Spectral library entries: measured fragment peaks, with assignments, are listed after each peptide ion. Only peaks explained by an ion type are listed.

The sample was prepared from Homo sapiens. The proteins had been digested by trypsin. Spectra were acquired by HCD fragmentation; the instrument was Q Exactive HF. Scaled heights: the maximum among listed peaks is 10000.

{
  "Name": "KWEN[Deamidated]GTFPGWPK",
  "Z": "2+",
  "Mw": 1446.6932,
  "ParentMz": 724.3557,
  "msms": [[120.081,7148,"F immonium"],[129.102,8452,"y1-H2O"],[147.113,2573,"y1"],[159.092,5244,"W immonium"],[226.156,1819,"y2-H2O"],[244.166,10000,"y2"],[298.155,2281,"b2-NH3"],[444.223,1142,"b3"],[559.250,1510,"b4"],[584.319,3875,"y5"],[864.388,1351,"b7"],[889.460,2252,"y8"],[1004.484,2607,"y9"],[1018.467,1425,"b9"],[1133.521,2969,"y10"],[1204.531,2113,"b10"],[1319.613,1890,"y11"]]
}
Confidence: 0.99

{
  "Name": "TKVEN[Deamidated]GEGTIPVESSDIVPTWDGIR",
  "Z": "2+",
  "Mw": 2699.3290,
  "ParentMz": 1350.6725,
  "msms": [[230.150,634,"b2"],[345.225,2904,"y3"],[458.263,755,"b4"],[573.289,2304,"b5"],[759.349,653,"b7"],[827.410,578,"y7-NH3"],[844.431,6566,"y7"],[917.420,686,"b9"],[943.518,1197,"y8"],[1012.496,1711,"b10-H2O"],[1030.505,3257,"b10"],[1056.582,1406,"y9"],[1258.642,581,"y11"],[1341.669,1028,"parent-H2O++"],[1345.688,2363,"y12"],[1474.723,1081,"y13"],[1670.842,10000,"y15"],[1783.919,904,"y16"],[1856.927,1575,"b18"],[1942.002,966,"y18"],[2128.065,2256,"y20"],[2243.095,1274,"y21"]]
}
Confidence: 0.99

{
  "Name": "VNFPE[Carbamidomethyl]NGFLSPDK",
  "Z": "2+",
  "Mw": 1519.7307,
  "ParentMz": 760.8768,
  "msms": [[120.081,8089,"F immonium"],[129.102,10000,"y1-H2O"],[130.086,3567,"y1-NH3"],[147.113,6335,"y1"],[214.119,7909,"b2"],[359.192,2801,"y3"],[446.224,2046,"y4"],[580.785,4201,"y10++"],[654.314,1980,"y11++"],[877.442,1812,"y8"],[1063.515,1966,"y9"],[1160.559,6112,"y10"]]
}
Confidence: 0.90